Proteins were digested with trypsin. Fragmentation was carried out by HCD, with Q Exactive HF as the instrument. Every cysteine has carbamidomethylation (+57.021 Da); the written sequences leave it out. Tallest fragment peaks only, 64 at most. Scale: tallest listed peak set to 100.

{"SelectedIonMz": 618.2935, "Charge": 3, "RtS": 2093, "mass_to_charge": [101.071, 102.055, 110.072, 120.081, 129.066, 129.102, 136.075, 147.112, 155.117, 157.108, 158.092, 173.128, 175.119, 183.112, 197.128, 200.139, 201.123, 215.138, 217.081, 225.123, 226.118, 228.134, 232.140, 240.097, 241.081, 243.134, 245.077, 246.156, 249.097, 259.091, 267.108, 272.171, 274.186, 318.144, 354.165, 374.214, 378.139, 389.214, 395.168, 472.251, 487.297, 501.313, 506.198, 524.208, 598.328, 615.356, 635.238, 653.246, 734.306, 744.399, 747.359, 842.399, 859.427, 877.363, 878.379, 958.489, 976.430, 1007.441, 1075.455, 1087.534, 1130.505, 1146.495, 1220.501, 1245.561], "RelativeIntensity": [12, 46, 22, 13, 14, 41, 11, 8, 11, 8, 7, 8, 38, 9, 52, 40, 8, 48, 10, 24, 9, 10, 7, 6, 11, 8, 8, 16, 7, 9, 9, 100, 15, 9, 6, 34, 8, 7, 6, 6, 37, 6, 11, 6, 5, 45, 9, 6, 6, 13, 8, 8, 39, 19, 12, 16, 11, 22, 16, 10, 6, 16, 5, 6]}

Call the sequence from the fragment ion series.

The precursor's neutral mass is 1851.859 Da, given m/z 618.2935 and charge 3+.

y ions read from the C-terminal end; the starting point is water plus a proton (19.018):
y1 175.119: +156.101 = R
y2 246.156: +71.037 = A
y3 374.214: +128.058 = Q
y4 487.297: +113.083 = L/I
y5 615.356: +128.059 = Q
y6 744.399: +129.043 = E
y7 859.427: +115.028 = perhaps D
y8 958.489: +99.062 = V
y9 1087.534: +129.045 = E
Step from the final y ion to the whole peptide (MH+): 765.33 = a gap, not read here

Putting the steps together: <gap 765.33>EV<gap 115.028>EQLQAR. This is not a full sequence. I and L are not distinguished.

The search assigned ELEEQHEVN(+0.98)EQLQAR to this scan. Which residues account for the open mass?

765.33 Da is ELEEQH, whose residues add up to 765.329.
115.028 Da is N(+0.98), whose residues add up to 115.027.
Its calculated mass is 1851.860 Da, and the precursor gives 1851.859.

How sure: 0.99
Explained peaks: 101.071 (Imm-Q); 102.055 (a1); 110.072 (Imm-H); 157.108 (y1-H2O); 158.092 (y1-NH3); 175.119 (y1); 215.138 (a2); 217.081 (internal N(+0.98)E-CO); 225.123 (b2-H2O); 241.081 (internal EE-H2O); 243.134 (b2); 245.077 (internal N(+0.98)E); 246.156 (y2); 249.097 (internal HE-H2O); 259.091 (internal EE); 267.108 (internal HE); 354.165 (b3-H2O); 374.214 (y3); 395.168 (internal EQH); 487.297 (y4); 524.208 (internal EEQH); 598.328 (y5-NH3); 615.356 (y5); 744.399 (y6); 842.399 (y7-NH3); 859.427 (y7); 877.363 (b7-H2O); 958.489 (y8); 976.430 (b8-H2O); 1087.534 (y9); 1220.501 (b10-H2O)